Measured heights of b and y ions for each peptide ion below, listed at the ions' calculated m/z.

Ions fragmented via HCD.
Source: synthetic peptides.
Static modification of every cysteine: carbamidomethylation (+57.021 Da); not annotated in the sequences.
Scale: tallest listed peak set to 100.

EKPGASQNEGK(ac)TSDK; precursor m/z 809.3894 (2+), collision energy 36
147.1128	15	y1
258.1448	2	b2
262.1397	18	y2
349.1718	26	y3
450.2195	30	y4
471.2198	2	b9++
620.3250	8	y5
677.3464	33	y6
680.8206	100	y13++
744.8681	6	y14++
806.3890	16	y7
920.4319	27	y8
1048.4906	8	y9
1135.5226	27	y10
1168.5593	2	b11
1206.5597	15	y11
1263.5812	26	y12
1360.6339	38	y13

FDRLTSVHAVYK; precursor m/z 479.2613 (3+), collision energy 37
147.1128	65	y1
210.1055	3	b3++
263.1026	3	b2
309.1739	27	y5++
310.1761	53	y2
409.2445	16	y3
419.2037	15	b3
478.7511	93	b8++
480.2816	26	y4
514.2696	52	b9++
532.2878	5	b4
563.8038	4	b10++
617.3406	17	y5
633.3355	8	b5
644.8541	2	y11++
716.4090	2	y6
720.3675	44	b6
803.4410	3	y7
819.4359	100	b7
904.4887	2	y8
956.4948	3	b8

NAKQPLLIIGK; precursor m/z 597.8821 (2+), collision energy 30
147.1128	6	y1
186.0873	1	b2
204.1343	34	y2
314.1823	33	b3
317.2183	32	y3
383.2345	1	b7++
430.3024	19	y4
442.2408	53	b4
505.3420	1	y9++
540.8606	5	y10++
543.3865	9	y5
652.3777	3	b6
656.4705	4	y6
753.5233	100	y7
765.4617	9	b7
878.5458	11	b8
881.5818	39	y8
991.6299	5	b9

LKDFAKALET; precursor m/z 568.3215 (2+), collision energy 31
120.0655	100	y1
242.1863	65	b2
249.1081	11	y2
357.2133	29	b3
444.2711	8	b8++
504.2816	9	b4
508.7924	29	b9++
511.7795	84	y9++
561.3243	17	y5
575.3188	13	b5
632.3614	25	y6
703.4138	10	b6
774.4509	14	b7
779.4298	28	y7
887.5349	19	b8
894.4567	94	y8
1016.5775	14	b9
1022.5517	9	y9

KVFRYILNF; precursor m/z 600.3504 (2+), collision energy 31
166.0863	55	y1
280.1292	57	y2
460.7895	34	b7++
517.8109	20	b8++
807.4875	75	b6
920.5717	98	b7
972.5302	100	y7
1034.6145	56	b8
1071.5986	58	y8

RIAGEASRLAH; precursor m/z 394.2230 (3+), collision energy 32
156.0768	95	y1
227.1139	13	y2
270.1924	8	b2
292.1692	3	y5++
327.6877	21	y6++
340.1979	6	y3
341.2296	8	b3
392.2090	2	y7++
398.2510	36	b4
420.7198	3	y8++
421.2356	78	b8++
456.2383	6	y9++
477.7776	41	b9++
496.2990	4	y4
512.7803	2	y10++
513.2961	100	b10++
527.2936	46	b5
583.3311	17	y5
598.3307	8	b6
654.3682	16	y6
685.3628	8	b7
783.4108	3	y7
840.4323	6	y8
911.4694	8	y9
954.5479	1	b9
1024.5535	1	y10

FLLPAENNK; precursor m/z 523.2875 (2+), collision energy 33
147.1128	9	y1
261.1557	86	y2
336.6692	32	y6++
374.2438	3	b3
375.1987	8	y3
504.2412	6	y4
575.2784	11	y5
672.3311	100	y6
785.4192	26	b7
898.4993	2	y8

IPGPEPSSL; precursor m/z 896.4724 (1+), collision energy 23
211.1441	3	b2
403.2187	27	y4
494.2609	55	b5
591.3137	2	b6
629.3141	14	y6
678.3457	13	b7
686.3356	54	y7
765.3777	15	b8
783.3883	100	y8

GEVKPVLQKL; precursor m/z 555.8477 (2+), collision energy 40
132.1019	8	y1
187.0713	100	b2
260.1969	98	y2
286.1397	21	b3
349.2340	8	y6++
388.2554	20	y3
413.2815	4	y7++
414.2347	9	b4
501.3395	26	y4
511.2875	17	b5
600.4079	8	y5
610.3559	62	b6
697.4607	69	y6
723.4399	31	b7
825.5557	19	y7
851.4985	7	b8
924.6241	2	y8

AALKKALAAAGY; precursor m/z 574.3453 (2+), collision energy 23
143.0815	32	b2
182.0812	37	y1
239.1026	63	y2
256.1656	20	b3
310.1397	34	y3
348.7420	6	b7++
381.1768	22	y4
384.2605	25	b4
419.7791	32	b9++
446.7662	5	y9++
452.2140	16	y5
455.2976	100	b10++
483.8084	86	b11++
503.3082	44	y10++
512.3555	8	b5
538.8268	9	y11++
583.3926	21	b6
636.3351	6	y7
696.4767	42	b7
764.4301	25	y8
767.5138	69	b8
838.5509	61	b9
892.5251	21	y9
909.5880	44	b10
966.6095	17	b11
1005.6091	10	y10

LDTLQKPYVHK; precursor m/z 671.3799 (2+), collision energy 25
147.1128	55	y1
229.1183	12	b2
284.1717	39	y2
330.1660	36	b3
383.2401	10	y3
443.2500	11	b4
506.8005	8	y8++
557.3244	100	y9++
571.3086	25	b5
598.3271	44	b10++
614.8379	23	y10++
643.3562	63	y5
699.4036	8	b6
771.4512	41	y6
899.5098	34	y7
959.5197	7	b8
1012.5938	8	y8
1058.5880	47	b9
1113.6415	6	y9
1195.6470	14	b10

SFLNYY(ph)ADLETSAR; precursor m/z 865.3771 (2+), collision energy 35
175.1190	38	y1
235.1077	88	b2
246.1561	6	y2
333.1881	15	y3
348.1918	17	b3
434.2358	47	y4
563.2784	33	y5
634.7634	4	y10++
676.3624	89	y6
791.3893	52	y7
862.4265	100	y8
1105.4562	77	y9
1268.5195	40	y10
1382.5624	26	y11